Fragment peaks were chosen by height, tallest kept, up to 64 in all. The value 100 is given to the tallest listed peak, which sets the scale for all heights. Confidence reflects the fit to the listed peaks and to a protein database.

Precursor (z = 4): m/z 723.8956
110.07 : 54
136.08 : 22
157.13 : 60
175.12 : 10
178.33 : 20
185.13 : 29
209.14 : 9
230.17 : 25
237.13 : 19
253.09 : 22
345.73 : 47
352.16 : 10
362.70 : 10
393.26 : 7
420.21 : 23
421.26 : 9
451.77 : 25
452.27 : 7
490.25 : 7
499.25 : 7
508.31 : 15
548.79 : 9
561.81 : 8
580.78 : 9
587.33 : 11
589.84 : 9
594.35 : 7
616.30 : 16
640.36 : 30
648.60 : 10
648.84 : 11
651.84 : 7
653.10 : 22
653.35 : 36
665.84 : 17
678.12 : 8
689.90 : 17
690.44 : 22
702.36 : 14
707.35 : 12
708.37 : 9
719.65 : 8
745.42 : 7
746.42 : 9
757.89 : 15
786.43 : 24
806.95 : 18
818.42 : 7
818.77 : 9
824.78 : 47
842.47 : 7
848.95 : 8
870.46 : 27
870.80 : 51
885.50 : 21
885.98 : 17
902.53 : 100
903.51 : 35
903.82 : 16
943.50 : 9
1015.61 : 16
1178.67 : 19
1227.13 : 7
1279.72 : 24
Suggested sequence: AIVHDNK[TMT6plex]DGTYAVTYIPDK[TMT6plex]TGR [very high, 99%]
PTMs: a TMT 6/10/11-plex tag on K7 and a TMT 6/10/11-plex tag on K19
Precursor mass error: -0.5 ppm
Share of listed intensity explained: 74%
Bond coverage: 14 of 21
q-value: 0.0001
Organism: Homo sapiens
Precursor neutral mass: 2891.553 Da
Stretches of unproven order: A1-I2, N6-K7, G9-T10, Y11-A12, P17-D18, K19-G21
Matched peaks: 175.12 = y1; 345.73 = y4 2+; 902.53 = y6; 451.77 = y6 2+; 1015.61 = y7; 508.31 = y7 2+; 1178.67 = y8; 589.84 = y8 2+; 1279.72 = y9; 640.36 = y9 2+; 689.90 = y10 2+; 806.95 = y12 2+; 885.98 = y14 2+; 943.50 = y15 2+; 786.43 = y17 3+; 824.78 = y18 3+; 870.46 = y19 3+; 653.10 = y19 4+; 185.13 = b2; 421.26 = b4; 561.81 = b8 2+; 757.89 = b12 2+; 885.50 = y6-NH3; 848.95 = b14-H2O 2+; 157.13 = a2; 393.26 = a4; 209.14 = int VH-CO; 237.13 = int VH; 253.09 = int HD; 352.16 = int VHD; 587.33 = int DNK[TMT6plex]; 702.36 = int DNK[TMT6plex]D; 110.07 = immonium H; 136.08 = immonium Y; 230.17 = cleaved tag; 653.35 = y19 4+ M+1; 870.80 = y19 3+ M+1

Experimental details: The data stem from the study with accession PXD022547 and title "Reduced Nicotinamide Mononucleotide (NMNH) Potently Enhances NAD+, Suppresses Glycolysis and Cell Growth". Sample from Homo sapiens. Sample details: material: cultured cells. Proteolysis was carried out with trypsin. Instrument used: Orbitrap Fusion Lumos. Fragmentation used: HCD.